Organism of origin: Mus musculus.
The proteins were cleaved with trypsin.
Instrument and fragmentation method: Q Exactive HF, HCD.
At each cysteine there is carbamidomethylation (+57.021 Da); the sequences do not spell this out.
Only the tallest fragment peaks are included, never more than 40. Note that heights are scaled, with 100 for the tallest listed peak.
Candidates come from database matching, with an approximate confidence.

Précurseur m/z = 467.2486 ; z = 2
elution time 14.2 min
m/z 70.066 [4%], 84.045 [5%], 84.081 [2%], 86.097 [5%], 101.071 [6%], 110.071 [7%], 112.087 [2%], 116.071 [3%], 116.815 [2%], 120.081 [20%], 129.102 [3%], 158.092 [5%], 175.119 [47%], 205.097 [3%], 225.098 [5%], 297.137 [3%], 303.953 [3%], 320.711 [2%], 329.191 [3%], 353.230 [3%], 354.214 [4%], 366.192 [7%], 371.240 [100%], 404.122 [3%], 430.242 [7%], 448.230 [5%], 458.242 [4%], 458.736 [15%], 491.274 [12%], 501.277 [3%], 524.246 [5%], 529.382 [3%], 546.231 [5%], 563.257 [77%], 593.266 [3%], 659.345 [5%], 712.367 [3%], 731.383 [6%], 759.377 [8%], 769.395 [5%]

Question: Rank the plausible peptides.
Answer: FGSRDPVR
Confidence: 95%

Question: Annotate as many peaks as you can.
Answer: y1 175.12; y3 371.24; b2 205.10; b4 448.23; b5 563.26; b7 759.38; y1-NH3 158.09; y3-H2O 353.23; y3-NH3 354.21; y6-NH3 712.37; y7-NH3 769.40; b5-NH3 546.23; a7 731.38; precursor-H2O++ 458.24; precursor-NH3++ 458.74; Imm-P 70.07; Imm-R-NH3 112.09; Imm-F 120.08

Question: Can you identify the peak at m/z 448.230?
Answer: Ion: b4. m/z: 448.230. Corresponds to the first 4 residues (FGSR), charge 1+.

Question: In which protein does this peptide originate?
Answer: Glycogen phosphorylase, muscle form (Pygm, Q9WUB3), residues 317 to 324.

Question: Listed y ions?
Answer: y1 and y3.